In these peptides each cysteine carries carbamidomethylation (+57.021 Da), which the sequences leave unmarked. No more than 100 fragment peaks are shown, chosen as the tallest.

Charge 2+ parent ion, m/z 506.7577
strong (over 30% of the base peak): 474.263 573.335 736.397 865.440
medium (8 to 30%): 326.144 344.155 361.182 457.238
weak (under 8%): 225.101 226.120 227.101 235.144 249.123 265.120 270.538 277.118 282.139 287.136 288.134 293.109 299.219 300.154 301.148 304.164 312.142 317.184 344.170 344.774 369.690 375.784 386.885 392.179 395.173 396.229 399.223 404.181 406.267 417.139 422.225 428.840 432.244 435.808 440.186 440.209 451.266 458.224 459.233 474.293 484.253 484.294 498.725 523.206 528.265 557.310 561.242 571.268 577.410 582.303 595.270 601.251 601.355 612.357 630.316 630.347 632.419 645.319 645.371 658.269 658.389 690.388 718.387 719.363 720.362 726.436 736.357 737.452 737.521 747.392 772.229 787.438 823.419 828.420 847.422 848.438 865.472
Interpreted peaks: y2 +ER 304.164, y3 +G 361.182, y4 +L 474.263, y5 +V 573.335, y6 +Y 736.397, y7 +E 865.440, b2 +FE 277.118, b3 +Y 440.186, y2-NH3 287.136, y3-NH3 344.155, y4-NH3 457.238, y6-H2O 718.387, y6-NH3 719.363, y7-H2O 847.422, a2 249.123, internal LGE 300.154, internal EYV 392.179, internal VLGE 399.223
Shortlist: {"FEYVLGER": 0.99}
Molecular formula: C47H69N11O14; Matched intensity: 67%; Backbone bonds with an ion: 6 of 7; Measured neutral mass: 1011.501 Da; Order not shown by the fragments: E7-R8

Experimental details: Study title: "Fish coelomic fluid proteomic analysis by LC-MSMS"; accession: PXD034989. The proteins were cleaved with trypsin. Data acquired on timsTOF Pro.